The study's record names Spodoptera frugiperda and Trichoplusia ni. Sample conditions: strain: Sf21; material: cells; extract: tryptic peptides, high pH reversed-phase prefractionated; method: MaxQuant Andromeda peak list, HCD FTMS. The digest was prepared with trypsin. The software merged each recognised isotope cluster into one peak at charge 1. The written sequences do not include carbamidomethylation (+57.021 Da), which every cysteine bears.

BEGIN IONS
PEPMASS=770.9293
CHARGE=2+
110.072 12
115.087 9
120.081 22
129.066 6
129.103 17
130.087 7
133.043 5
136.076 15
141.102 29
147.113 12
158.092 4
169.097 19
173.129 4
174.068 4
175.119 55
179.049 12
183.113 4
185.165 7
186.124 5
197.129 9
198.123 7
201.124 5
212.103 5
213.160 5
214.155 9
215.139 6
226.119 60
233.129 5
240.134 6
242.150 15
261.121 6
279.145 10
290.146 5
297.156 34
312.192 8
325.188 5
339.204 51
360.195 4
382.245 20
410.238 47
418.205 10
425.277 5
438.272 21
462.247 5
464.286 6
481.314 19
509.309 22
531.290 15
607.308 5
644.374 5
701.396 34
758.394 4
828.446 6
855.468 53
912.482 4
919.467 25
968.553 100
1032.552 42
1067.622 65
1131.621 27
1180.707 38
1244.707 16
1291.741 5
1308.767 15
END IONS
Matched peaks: 175.119 y1+, 290.146 y2+, 418.205 y3+, 531.290 y4+, 644.374 y5+, 701.396 y6+, 919.467 y8+, 1032.552 y9+, 1131.621 y10+, 1244.707 y11+, 169.097 b2+, 297.156 b3+, 410.238 b4+, 509.309 b5+, 158.092 y1-NH3+, 855.468 y8-CH4SO+, 968.553 y9-CH4SO+, 1067.622 y10-CH4SO+, 1180.707 y11-CH4SO+, 1308.767 y12-CH4SO+, 279.145 b3-H2O+, 141.102 a2+, 382.245 a4+, 481.314 a5+, 242.150 AGI internal, 339.204 PQL internal, 360.195 VIM[Oxidation] internal, 438.272 PQLV internal
Possible identities:
1. APQLVIM[Oxidation]AGIIQDR	0.99
Elemental formula: C67H117N19O20S; Theoretical neutral mass: 1539.8443 Da; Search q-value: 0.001